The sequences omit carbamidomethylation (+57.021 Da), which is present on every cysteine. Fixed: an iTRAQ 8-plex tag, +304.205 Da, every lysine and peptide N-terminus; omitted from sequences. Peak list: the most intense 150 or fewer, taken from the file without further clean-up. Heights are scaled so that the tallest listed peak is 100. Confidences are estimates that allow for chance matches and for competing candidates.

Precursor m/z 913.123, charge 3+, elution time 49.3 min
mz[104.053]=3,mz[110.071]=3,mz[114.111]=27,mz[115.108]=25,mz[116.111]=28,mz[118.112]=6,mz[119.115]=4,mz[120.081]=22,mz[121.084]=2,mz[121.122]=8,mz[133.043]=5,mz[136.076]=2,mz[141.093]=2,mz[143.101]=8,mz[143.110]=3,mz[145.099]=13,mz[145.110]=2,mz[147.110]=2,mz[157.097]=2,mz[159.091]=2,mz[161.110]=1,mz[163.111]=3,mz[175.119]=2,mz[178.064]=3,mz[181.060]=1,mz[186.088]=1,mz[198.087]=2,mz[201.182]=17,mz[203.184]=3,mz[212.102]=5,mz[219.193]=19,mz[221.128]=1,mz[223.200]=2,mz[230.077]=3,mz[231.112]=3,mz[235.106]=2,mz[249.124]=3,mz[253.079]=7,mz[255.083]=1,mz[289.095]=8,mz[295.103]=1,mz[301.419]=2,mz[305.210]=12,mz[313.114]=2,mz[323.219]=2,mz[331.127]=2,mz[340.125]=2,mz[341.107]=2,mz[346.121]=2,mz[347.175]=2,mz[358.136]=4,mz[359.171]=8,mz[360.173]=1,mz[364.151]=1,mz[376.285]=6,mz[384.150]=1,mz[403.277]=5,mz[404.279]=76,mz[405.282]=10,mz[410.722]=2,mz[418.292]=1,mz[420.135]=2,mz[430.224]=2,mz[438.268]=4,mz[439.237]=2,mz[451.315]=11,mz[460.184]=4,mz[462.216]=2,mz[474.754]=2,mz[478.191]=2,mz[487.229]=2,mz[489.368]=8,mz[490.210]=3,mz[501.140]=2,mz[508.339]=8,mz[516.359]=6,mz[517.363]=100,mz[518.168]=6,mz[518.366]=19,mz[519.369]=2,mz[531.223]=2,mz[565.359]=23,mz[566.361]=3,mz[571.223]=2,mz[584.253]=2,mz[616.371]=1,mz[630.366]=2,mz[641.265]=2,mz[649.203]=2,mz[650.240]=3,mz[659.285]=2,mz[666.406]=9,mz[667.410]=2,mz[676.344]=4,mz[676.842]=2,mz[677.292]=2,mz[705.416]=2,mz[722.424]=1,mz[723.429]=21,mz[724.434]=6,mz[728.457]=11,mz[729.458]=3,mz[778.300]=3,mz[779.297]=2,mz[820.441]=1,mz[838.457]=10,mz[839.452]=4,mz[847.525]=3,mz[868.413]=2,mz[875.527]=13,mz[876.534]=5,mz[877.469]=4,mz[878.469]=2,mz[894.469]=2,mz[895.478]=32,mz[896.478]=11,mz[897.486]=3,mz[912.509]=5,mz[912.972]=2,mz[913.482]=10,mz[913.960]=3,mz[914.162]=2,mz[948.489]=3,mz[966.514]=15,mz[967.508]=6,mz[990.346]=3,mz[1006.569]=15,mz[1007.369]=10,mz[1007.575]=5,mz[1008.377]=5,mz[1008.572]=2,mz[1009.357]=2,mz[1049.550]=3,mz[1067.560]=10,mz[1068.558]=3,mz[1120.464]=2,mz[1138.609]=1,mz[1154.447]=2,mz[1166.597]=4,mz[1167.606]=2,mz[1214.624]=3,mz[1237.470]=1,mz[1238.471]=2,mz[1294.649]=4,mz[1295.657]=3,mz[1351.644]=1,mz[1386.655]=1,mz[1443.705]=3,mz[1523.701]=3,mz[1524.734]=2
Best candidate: VIPNFMCQGGDFTAGN[Deamidated]GTGGK
Conf.: 0.99
Next best: none in contention
PTMs: deamidation on N16; Monoisotopic mass: 2736.3461 Da; Matched intensity: 71%; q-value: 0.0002; Measured neutral mass: 2736.347 Da; Stretches of unproven order: P3-N4, G10-D11
Fragment annotation: imm(M) (104.053), tag reporter (114.111), tag reporter (115.108), tag reporter (116.111), tag reporter (118.112), tag reporter (119.115), tag reporter (121.122), imm(C(cam)) (133.043), int. QG (186.088), int. PN (212.102), int. FT-CO (221.128), int. GGD (230.077), int. FT-H2O (231.112), int. FT (249.124), int. CQ (289.095), cleaved tag (305.210), int. QGGD (358.136), int. PNF (359.171), int. PNF iso1 (360.173), int. DFT (364.151), a1 (376.285), b1 (404.279), b1 iso1 (405.282), y6-H2O++ (410.722), int. MCQ (420.135), y7-H2O++ (439.237), y1 (451.315), y8-H2O++ (474.754), a2 (489.368), int. PNFM (490.210), y2 (508.339), b2 (517.363), b2 iso1 (518.366), b2 iso2 (519.369), y3 (565.359), y3 iso1 (566.361), int. PNFMC (650.240), y4 (666.406), y4 iso1 (667.410), y5-H2O (705.416), y5 (723.429), y5 iso1 (724.434), b4 (728.457), b4 iso1 (729.458), int. PNFMCQ (778.300), int. PNFMCQ iso1 (779.297), y6-H2O (820.441), y6 (838.457), b5 (875.527), b5 iso1 (876.534), y7-H2O (877.469), y7-H2O iso1 (878.469), y7 (895.478), y7 iso1 (896.478), y7 iso2 (897.486), y8-H2O (948.489), y8 (966.514), b6 (1006.569), b6 iso1 (1007.575), b6 iso2 (1008.572), y9-H2O (1049.550), y9 (1067.560), y9 iso1 (1068.558), a7 (1138.609), b7 (1166.597), b7 iso1 (1167.606), y10 (1214.624), b8 (1294.649), b8 iso1 (1295.657), y12 (1386.655), y13 (1443.705), b11 (1523.701)

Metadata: Species of origin: Penaeus vannamei. Recorded for this sample: material: hepatopancreas; treatment: white spot syndrome virus infection; time: 12 h post infection. Digestion enzyme: trypsin. The instrument used was Q Exactive HF.